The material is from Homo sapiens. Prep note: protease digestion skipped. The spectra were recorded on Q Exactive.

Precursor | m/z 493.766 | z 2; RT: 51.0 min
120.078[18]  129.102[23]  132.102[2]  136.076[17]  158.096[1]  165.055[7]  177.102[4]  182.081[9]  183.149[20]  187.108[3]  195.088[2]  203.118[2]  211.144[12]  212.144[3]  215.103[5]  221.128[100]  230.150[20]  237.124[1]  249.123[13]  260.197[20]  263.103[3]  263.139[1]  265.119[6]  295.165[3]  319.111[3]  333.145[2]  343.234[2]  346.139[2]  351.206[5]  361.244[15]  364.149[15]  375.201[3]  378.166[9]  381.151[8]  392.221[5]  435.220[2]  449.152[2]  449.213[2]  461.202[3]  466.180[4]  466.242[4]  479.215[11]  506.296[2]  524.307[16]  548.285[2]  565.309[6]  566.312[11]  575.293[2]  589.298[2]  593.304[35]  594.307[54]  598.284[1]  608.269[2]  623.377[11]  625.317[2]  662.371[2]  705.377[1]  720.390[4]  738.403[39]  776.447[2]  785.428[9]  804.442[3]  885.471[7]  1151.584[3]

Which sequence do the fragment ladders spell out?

A neutral mass of 985.517 Da follows from the precursor at m/z 493.766 with charge 2+.

The y series goes from the C-terminus, and its starting value is water plus a proton (19.018):
y1 132.102: +113.084 = L/I
y2 260.197: +128.095 = K
y3 361.244: +101.047 = T
y4 524.307: +163.063 = Y
y5 623.377: +99.070 = V
y6 738.403: +115.026 = D
y7 885.471: +147.068 = F
From the last y ion to the whole peptide (MH+): 101.05 = T

b ladder from the N-terminus, baseline proton = 1.007:
b2 249.123: +248.116 = a gap that may be F + T (this step gives no order)
b3 364.149: +115.026 = D

Peptide match TFDVYTKL; calc. mass 985.512 Da. The mass differences alone cannot distinguish L from I.

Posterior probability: 99%
Peak labels: 132.102 (y1), 260.197 (y2), 361.244 (y3), 524.307 (y4), 623.377 (y5), 738.403 (y6), 885.471 (y7), 249.123 (b2), 364.149 (b3), 343.234 (y3-H2O), 506.296 (y4-H2O), 720.390 (y6-H2O), 346.139 (b3-H2O), 608.269 (b5-H2O), 221.128 (a2), 187.108 (int(DV-CO)), 215.103 (int(DV)), 230.150 (int(TK)), 237.124 (int(YT-CO)), 263.103 (int(FD)), 263.139 (int(VY)), 265.119 (int(YT)), 378.166 (int(DVY)), 479.215 (int(DVYT)), 136.076 (imm(Y))